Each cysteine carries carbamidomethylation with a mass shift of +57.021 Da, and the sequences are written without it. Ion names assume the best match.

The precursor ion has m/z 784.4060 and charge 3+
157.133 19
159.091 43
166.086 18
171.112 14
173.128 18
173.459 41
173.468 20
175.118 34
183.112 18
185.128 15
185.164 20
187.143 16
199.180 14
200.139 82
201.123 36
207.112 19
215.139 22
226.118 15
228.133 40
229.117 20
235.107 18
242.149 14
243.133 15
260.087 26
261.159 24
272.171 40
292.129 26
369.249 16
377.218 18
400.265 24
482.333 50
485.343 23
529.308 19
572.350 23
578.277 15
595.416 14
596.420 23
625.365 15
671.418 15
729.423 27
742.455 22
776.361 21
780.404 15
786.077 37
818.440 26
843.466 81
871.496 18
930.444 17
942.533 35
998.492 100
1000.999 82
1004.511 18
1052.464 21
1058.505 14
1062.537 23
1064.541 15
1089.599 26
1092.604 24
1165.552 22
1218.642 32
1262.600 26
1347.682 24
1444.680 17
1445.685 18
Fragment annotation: W immonium (159.09), internal-SL-CO (173.13), y1+ (175.12), internal-SL-H2O (183.11), a2+ (200.14), internal-SL (201.12), internal-LE-CO (215.14), b2+ (228.13), internal-LE (243.13), y2+ (272.17), y3+ (400.27), y4+ (529.31), y5-NH3+ (625.37), y6+ (729.42), b7+ (818.44), y7+ (843.47), y8+ (942.53), y16++ (998.49), b8+ (1004.51), y17++ (1062.54), y9+ (1089.60), y10+ (1218.64), b10+ (1262.60), y11+ (1347.68)
Likeliest peptide: NLKPTYTWEEFVNSLEKPR
Probability: 0.99
Mods: none; Precursor error: +0.2 ppm; Matched intensity: 48%; Bond coverage: 13 of 18; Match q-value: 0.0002; Observed mass: 2350.196 Da; Residues the ladder does not order: N1-L2, P4-T7, S14-L15

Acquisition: The digestion used trypsin. Spectra were acquired by HCD fragmentation; the instrument was Orbitrap Fusion.